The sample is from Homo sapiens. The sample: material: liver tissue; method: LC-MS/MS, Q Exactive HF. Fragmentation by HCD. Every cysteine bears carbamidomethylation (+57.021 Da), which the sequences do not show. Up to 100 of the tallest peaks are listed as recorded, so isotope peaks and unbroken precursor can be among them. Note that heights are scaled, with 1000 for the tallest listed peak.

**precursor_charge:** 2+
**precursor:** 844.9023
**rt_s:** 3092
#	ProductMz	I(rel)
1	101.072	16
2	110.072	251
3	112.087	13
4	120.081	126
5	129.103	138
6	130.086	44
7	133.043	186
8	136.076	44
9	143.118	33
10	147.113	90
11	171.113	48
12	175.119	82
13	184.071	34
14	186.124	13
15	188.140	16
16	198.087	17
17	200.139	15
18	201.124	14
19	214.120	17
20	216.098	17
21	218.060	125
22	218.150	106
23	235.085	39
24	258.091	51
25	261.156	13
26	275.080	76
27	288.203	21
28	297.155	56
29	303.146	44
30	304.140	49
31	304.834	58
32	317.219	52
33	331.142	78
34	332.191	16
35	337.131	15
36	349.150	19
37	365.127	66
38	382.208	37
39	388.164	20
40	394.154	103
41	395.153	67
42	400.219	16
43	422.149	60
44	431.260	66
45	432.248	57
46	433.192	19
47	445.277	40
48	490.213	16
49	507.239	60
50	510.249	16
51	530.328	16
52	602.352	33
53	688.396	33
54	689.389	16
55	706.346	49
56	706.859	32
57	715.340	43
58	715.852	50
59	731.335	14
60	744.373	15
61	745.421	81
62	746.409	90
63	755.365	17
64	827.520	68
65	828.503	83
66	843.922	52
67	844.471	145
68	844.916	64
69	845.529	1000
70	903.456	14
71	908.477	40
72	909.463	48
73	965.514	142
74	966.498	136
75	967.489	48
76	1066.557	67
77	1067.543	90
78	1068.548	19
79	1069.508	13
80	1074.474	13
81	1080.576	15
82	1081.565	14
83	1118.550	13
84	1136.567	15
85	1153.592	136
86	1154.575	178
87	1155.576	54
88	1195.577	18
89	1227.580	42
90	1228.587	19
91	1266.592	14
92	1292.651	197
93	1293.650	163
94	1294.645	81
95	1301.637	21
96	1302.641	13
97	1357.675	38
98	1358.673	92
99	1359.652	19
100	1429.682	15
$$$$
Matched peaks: 120.08: imm(F) | 129.10: y1-H2O | 130.09: y1-NH3 | 133.04: imm(C(cam)) | 136.08: imm(Y) | 143.12: a2 | 147.11: y1 | 171.11: b2 | 198.09: int. GSA-H2O | 200.14: y2-H2O | 201.12: y2-NH3 | 216.10: int. GSA | 218.15: y2 | 275.08: int. GCG | 303.15: a3 | 317.22: y3 | 331.14: b3 | 365.13: int. CGF | 388.16: b4 | 422.15: int. GCGF | 432.25: y4 | 602.35: y6 | 689.39: y7 | 746.41: y8 | 909.46: y9 | 966.50: y10 | 1067.54: y11 | 1068.55: y11 M+1 | 1136.57: y12-H2O | 1154.58: y12 | 1155.58: y12 M+1 | 1301.64: y13 | 1302.64: y13 M+1 | 1358.67: y14
Best hit: IGCGFSTGYGSAVN[Deamidated]VAK
Est. probability: 99%
PTMs: deamidation on N14
Chemical formula: C73H113N19O25S
Theoretical neutral mass: 1687.7876 Da
Mass error: +1.5 ppm
Matched intensity: 34%
Neutral mass: 1687.790 Da
Residues whose order the peaks leave open: I1-G2, A12-V13